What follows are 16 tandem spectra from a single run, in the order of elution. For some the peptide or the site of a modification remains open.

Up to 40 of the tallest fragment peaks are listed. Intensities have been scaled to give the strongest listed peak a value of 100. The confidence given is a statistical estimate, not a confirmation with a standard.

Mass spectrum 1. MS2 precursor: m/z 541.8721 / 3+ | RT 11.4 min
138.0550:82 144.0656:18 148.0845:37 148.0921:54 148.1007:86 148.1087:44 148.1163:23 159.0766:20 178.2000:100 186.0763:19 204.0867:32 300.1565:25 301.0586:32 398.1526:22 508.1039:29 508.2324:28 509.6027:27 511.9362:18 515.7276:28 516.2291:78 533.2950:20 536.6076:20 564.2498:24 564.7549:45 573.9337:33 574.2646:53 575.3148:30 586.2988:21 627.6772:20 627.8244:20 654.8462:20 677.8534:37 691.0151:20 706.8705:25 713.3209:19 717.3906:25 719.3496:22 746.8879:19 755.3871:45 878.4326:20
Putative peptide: unknown

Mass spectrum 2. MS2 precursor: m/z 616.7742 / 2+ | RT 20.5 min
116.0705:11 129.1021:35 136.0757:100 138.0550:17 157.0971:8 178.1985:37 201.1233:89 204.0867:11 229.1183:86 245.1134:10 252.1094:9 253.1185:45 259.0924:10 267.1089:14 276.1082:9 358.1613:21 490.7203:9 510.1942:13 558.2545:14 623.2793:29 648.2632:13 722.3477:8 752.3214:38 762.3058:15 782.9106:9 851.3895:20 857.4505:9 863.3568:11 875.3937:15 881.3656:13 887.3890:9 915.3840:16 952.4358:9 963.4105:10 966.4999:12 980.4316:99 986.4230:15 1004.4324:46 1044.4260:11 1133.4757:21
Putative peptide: VEEINHEEYA 0.99
Molecular formula: C53H77N13O21
Monoisotopic mass: 1231.5357 Da
Backbone bonds with an ion: 8 of 9
Residues the ladder does not order: Y9-A10
Fragment ions:
Imm-Y: 136.0757
a2: 201.1233
b2: 229.1183
int NH: 252.1094
y2: 253.1185
int EE: 259.0924
int HE: 267.1089
b3: 358.1613
b8(2+): 490.7203
int NHEE: 510.1942
y5: 648.2632
b6: 722.3477
y6: 762.3058
b7: 851.3895
y7: 875.3937
a8: 952.4358
b8-NH3: 963.4105
b8: 980.4316
y8-H2O: 986.4230
y8: 1004.4324
y9: 1133.4757

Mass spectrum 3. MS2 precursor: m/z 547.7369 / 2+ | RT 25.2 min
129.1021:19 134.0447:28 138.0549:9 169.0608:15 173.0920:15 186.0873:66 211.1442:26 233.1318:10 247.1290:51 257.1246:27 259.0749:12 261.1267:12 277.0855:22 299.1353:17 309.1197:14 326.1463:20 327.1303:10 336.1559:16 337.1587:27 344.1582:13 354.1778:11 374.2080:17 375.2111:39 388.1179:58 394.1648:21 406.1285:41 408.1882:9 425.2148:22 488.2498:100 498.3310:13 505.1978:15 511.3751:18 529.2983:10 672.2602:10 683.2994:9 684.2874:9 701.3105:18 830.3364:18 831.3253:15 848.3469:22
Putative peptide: ANASVEEM(ox)LD 0.99
Molecular formula: C43H71N11O20S
Monoisotopic mass: 1093.4598 Da
Backbone bonds with an ion: 6 of 9
Residues the ladder does not order: A1-N2, V5-E7
Fragment ions:
y1: 134.0447
b2-NH3: 169.0608
b2: 186.0873
int M(ox)L-CO: 233.1318
y2: 247.1290
b3: 257.1246
int EM(ox)-H2O: 259.0749
int M(ox)L: 261.1267
int EM(ox): 277.0855
b4-H2O: 326.1463
b4-NH3: 327.1303
b4: 344.1582
int EEM(ox)-H2O: 388.1179
y3: 394.1648
int EEM(ox): 406.1285
b5-H2O: 425.2148
y4-H2O: 505.1978
b7-H2O: 683.2994
b7-NH3: 684.2874
b7: 701.3105
b8-H2O: 830.3364
b8-NH3: 831.3253
b8: 848.3469

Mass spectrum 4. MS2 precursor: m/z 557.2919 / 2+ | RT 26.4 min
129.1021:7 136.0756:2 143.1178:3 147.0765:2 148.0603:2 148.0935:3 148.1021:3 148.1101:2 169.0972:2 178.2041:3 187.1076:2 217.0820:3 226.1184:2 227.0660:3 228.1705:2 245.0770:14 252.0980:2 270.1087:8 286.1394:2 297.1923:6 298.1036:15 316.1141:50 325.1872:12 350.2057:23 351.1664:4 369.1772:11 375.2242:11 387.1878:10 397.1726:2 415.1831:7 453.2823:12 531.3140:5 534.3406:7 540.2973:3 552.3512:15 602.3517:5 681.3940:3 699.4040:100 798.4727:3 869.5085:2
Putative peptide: EDAVPAGVKVE 0.99
Molecular formula: C48H80N12O18
Monoisotopic mass: 1112.5714 Da
Backbone bonds with an ion: 7 of 10
Residues the ladder does not order: E1-D2, G7-V8, K9-V10
Fragment ions:
y1: 148.0603
int PA: 169.0972
a2: 217.0820
int PAG: 226.1184
b2-H2O: 227.0660
int VK: 228.1705
b2: 245.0770
int DAV: 286.1394
b3-H2O: 298.1036
b3: 316.1141
int VPAG: 325.1872
y7(2+): 350.2057
y3: 375.2242
a4: 387.1878
b4-H2O: 397.1726
b4: 415.1831
int PAGVK: 453.2823
y5: 531.3140
int PAGVKV: 552.3512
y6: 602.3517
y7-H2O: 681.3940
y7: 699.4040
y8: 798.4727
y9: 869.5085

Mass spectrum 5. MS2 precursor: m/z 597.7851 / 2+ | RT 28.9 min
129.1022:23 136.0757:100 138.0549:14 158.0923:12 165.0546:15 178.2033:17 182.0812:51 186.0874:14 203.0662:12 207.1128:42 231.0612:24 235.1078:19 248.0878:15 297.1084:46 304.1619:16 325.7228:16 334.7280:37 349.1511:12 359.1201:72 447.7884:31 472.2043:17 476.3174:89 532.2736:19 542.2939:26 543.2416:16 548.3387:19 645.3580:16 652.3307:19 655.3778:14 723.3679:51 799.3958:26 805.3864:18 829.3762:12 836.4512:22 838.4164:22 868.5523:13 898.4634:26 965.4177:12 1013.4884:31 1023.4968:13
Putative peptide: DDQIAKQVDY 0.99
Molecular formula: C51H79N13O20
Monoisotopic mass: 1193.5564 Da
Backbone bonds with an ion: 7 of 9
Residues the ladder does not order: K6-Q7
Fragment ions:
Imm-Y: 136.0757
y1: 182.0812
a2: 203.0662
b2: 231.0612
y2: 297.1084
b3: 359.1201
b4: 472.2043
b5: 543.2416
y5: 652.3307
y6: 723.3679
b7: 799.3958
y7: 836.4512
b8: 898.4634
b9: 1013.4884

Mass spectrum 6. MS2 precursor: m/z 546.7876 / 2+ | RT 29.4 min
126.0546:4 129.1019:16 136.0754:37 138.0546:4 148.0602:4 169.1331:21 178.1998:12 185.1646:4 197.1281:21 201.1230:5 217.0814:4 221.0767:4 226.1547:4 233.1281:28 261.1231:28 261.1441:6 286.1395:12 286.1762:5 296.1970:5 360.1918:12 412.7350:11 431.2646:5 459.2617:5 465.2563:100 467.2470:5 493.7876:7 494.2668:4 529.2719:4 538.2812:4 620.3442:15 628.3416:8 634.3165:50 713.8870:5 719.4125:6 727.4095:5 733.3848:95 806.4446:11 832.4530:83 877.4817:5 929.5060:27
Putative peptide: YPVVGRVTDS 0.98
Molecular formula: C48H77N13O16
Monoisotopic mass: 1091.5611 Da
Backbone bonds with an ion: 6 of 9
Residues the ladder does not order: G5-T8
Fragment ions:
Imm-Y: 136.0754
int PV-CO: 169.1331
int PV: 197.1281
int VT: 201.1230
int TD: 217.0814
y2: 221.0767
a2: 233.1281
b2: 261.1231
int PVV: 296.1970
b3: 360.1918
a4: 431.2646
b4: 459.2617
y9(2+): 465.2563
b9(2+): 494.2668
y6: 634.3165
y7: 733.3848
y8: 832.4530
y9: 929.5060

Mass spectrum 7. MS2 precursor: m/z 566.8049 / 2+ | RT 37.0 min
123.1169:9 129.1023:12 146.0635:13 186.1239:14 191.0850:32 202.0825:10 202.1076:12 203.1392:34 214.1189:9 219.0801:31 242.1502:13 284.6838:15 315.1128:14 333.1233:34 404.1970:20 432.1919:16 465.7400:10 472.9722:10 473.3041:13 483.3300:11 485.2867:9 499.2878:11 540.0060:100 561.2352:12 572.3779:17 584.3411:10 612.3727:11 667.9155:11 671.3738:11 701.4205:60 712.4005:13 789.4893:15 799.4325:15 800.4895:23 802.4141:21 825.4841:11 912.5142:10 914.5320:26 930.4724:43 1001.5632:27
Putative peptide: MSNVEKIQLA 0.99
Molecular formula: C48H85N13O16S
Monoisotopic mass: 1131.5958 Da
Backbone bonds with an ion: 7 of 9
Residues the ladder does not order: K6-I7, L9-A10
Fragment ions:
int NV-CO: 186.1239
a2: 191.0850
int SN: 202.0825
y2: 203.1392
int NV: 214.1189
b2: 219.0801
int IQ: 242.1502
b3-H2O: 315.1128
b3: 333.1233
a4: 404.1970
b4: 432.1919
b8(2+): 465.7400
int KIQL: 483.3300
int EKIQ: 499.2878
b5: 561.2352
y5: 572.3779
y6: 701.4205
y7: 800.4895
b7: 802.4141
y8: 914.5320
b8: 930.4724
y9: 1001.5632

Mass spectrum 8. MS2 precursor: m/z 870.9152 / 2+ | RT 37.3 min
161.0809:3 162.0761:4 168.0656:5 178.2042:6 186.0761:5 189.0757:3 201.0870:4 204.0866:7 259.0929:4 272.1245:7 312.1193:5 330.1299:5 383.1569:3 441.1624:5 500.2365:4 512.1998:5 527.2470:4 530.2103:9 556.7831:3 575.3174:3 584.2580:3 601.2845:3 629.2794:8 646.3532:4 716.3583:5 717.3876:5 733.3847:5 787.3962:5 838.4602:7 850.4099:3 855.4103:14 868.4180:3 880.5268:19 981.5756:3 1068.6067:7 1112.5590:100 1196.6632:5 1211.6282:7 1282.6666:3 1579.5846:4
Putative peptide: EEAEAVPEVAPEVESR 0.90
Molecular formula: C73H117N19O30
Monoisotopic mass: 1739.8214 Da
Backbone bonds with an ion: 7 of 15
Residues the ladder does not order: P7-V9, P11-R16
Fragment ions:
int EA: 201.0870
b2: 259.0929
int AEA: 272.1245
b3-H2O: 312.1193
b3: 330.1299
b4-H2O: 441.1624
b5-H2O: 512.1998
b5: 530.2103
y10(2+): 556.7831
a6: 601.2845
b6: 629.2794
y6: 716.3583
y7: 787.3962
y10: 1112.5590
y11: 1211.6282
y12: 1282.6666

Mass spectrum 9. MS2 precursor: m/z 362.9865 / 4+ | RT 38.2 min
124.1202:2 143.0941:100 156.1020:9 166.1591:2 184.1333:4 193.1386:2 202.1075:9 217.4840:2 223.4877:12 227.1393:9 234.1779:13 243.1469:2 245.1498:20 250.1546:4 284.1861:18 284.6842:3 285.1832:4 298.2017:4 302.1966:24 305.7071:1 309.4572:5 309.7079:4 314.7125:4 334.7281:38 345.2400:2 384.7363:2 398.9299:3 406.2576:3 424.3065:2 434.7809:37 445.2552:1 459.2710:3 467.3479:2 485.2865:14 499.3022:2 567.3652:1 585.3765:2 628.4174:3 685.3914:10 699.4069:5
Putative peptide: no reliable match

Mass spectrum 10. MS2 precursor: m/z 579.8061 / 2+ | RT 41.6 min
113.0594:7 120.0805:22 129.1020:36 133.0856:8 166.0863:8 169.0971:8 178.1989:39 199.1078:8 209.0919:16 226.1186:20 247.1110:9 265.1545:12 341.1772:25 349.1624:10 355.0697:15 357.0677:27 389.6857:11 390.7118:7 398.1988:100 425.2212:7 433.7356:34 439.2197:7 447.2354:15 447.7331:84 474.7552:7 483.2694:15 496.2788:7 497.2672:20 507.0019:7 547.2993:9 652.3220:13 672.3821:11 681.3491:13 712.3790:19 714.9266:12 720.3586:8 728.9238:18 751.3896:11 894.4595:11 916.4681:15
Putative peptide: NKGFPHNVVF 0.95
Molecular formula: C55H79N15O13
Monoisotopic mass: 1157.5982 Da
Backbone bonds with an ion: 6 of 9
Residues the ladder does not order: N1-K2, G3-F4, P5-H6
Fragment ions:
Imm-F: 120.0805
y1: 166.0863
b2-NH3: 226.1186
y2: 265.1545
b6(2+): 341.1772
int PHN: 349.1624
b7-NH3(2+): 389.6857
b7(2+): 398.1988
b8-NH3(2+): 439.2197
b4: 447.2354
b8(2+): 447.7331
b9(2+): 497.2672
int PHNVV: 547.2993
b6: 681.3491
y6: 712.3790
b8: 894.4595
y8: 916.4681

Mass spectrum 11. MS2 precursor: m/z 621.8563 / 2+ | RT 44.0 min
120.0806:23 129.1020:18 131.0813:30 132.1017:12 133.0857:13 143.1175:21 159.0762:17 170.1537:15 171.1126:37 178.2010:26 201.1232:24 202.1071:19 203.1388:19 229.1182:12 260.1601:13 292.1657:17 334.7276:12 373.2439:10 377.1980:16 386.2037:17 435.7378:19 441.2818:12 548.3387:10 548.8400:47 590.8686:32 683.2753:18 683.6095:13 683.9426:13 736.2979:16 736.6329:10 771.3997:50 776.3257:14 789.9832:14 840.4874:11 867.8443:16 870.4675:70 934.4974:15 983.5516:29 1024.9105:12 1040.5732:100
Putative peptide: KAADGQTVVIGLA 0.90
Molecular formula: C54H95N15O18
Monoisotopic mass: 1241.6980 Da
Backbone bonds with an ion: 5 of 12
Residues the ladder does not order: K1-D4, G5-V8, L12-A13
Fragment ions:
y2: 203.1388
y3: 260.1601
y4: 373.2439
b8-H2O(2+): 377.1980
b4: 386.2037
b9(2+): 435.7378
b8: 771.3997
y9-NH3: 840.4874
b9: 870.4675
b10: 983.5516
b11: 1040.5732

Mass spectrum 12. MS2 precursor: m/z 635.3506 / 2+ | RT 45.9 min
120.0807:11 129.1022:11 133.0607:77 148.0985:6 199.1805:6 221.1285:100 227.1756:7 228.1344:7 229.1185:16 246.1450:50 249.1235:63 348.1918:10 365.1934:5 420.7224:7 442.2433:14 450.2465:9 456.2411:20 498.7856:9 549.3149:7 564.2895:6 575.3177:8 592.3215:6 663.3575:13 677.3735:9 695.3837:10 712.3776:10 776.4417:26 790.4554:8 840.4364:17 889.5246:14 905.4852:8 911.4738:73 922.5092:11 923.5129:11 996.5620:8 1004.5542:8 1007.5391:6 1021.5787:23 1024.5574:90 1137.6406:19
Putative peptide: TFVQVHQALLN 0.99
Molecular formula: C58H92N16O16
Monoisotopic mass: 1268.6877 Da
Backbone bonds with an ion: 8 of 10
Residues the ladder does not order: T1-F2, Q4-V5
Fragment ions:
Imm-F: 120.0807
y1: 133.0607
int LL-CO: 199.1805
a2: 221.1285
int LL: 227.1756
y2-H2O: 228.1344
y2-NH3: 229.1185
y2: 246.1450
b2: 249.1235
b3: 348.1918
int QVH: 365.1934
b7(2+): 420.7224
int HQAL: 450.2465
b8(2+): 456.2411
b5: 575.3177
y6: 695.3837
b6: 712.3776
b7: 840.4364
y8-NH3: 905.4852
b8: 911.4738
y8: 922.5092
y8+i: 923.5129
a9: 996.5620
y9-NH3: 1004.5542
b9-NH3: 1007.5391
y9: 1021.5787
b9: 1024.5574
b10: 1137.6406

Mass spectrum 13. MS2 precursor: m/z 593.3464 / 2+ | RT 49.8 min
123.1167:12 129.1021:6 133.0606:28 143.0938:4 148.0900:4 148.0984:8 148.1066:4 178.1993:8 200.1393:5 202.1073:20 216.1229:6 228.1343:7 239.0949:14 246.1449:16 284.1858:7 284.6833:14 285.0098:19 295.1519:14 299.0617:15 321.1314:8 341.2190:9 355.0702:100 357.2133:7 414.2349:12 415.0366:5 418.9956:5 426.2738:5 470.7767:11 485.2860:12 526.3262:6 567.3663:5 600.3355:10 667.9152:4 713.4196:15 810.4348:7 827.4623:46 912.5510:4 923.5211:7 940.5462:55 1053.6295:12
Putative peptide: KETQLINIIN 0.95
Molecular formula: C52H92N14O17
Monoisotopic mass: 1184.6765 Da
Backbone bonds with an ion: 5 of 9
Residues the ladder does not order: K1-L5
Fragment ions:
y1: 133.0606
y2-H2O: 228.1343
y2: 246.1449
y3-H2O: 341.2190
b6(2+): 357.2133
b7(2+): 414.2349
b8(2+): 470.7767
b5: 600.3355
b6: 713.4196
b7-NH3: 810.4348
b7: 827.4623
a8: 912.5510
b8-NH3: 923.5211
b8: 940.5462
b9: 1053.6295

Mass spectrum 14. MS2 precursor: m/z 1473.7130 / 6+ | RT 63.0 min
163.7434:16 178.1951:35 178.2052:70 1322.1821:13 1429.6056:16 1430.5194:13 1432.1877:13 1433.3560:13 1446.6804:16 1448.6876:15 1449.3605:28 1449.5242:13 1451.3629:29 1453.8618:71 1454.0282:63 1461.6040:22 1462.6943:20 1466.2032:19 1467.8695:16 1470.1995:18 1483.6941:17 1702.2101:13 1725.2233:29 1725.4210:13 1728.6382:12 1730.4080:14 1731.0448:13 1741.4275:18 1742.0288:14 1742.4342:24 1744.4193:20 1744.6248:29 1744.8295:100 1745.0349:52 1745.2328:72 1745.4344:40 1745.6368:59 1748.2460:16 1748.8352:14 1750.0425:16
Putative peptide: no reliable match

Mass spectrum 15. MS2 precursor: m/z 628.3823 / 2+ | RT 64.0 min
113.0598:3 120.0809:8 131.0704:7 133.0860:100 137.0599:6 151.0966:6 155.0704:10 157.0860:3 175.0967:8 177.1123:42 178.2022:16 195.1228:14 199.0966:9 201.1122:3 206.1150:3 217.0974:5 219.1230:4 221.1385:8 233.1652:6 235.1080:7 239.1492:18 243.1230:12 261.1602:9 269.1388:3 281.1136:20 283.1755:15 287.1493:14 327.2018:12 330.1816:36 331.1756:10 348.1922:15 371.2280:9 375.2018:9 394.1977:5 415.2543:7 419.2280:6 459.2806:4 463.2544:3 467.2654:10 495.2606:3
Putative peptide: unknown

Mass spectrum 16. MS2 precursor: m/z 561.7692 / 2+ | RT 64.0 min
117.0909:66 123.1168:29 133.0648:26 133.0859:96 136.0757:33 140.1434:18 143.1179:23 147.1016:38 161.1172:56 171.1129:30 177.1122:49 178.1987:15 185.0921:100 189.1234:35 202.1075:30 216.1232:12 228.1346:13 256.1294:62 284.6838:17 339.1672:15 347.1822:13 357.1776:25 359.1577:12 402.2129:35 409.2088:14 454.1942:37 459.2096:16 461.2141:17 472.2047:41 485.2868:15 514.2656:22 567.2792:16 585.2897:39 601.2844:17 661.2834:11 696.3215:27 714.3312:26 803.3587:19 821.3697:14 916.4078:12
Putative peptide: (ac)-AAATDLEYGLG 0.99
Molecular formula: C49H75N11O19
Monoisotopic mass: 1121.5241 Da
Backbone bonds with an ion: 7 of 10
Residues the ladder does not order: A1-A2, Y8-G9, L10-G11
Fragment ions:
Imm-Y: 136.0757
y2-H2O: 171.1129
b2: 185.0921
y2: 189.1234
a3: 228.1346
b3: 256.1294
b4-H2O: 339.1672
b4: 357.1776
int AATD: 359.1577
y4: 409.2088
b5-H2O: 454.1942
int TDLE: 459.2096
b5: 472.2047
b6-H2O: 567.2792
b6: 585.2897
b7-H2O: 696.3215
b7: 714.3312
b9-H2O: 916.4078

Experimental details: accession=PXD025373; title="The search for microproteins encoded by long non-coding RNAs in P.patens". Derived from Physcomitrium patens. Digestion enzyme: none used. Measured on Q Exactive HF (HCD).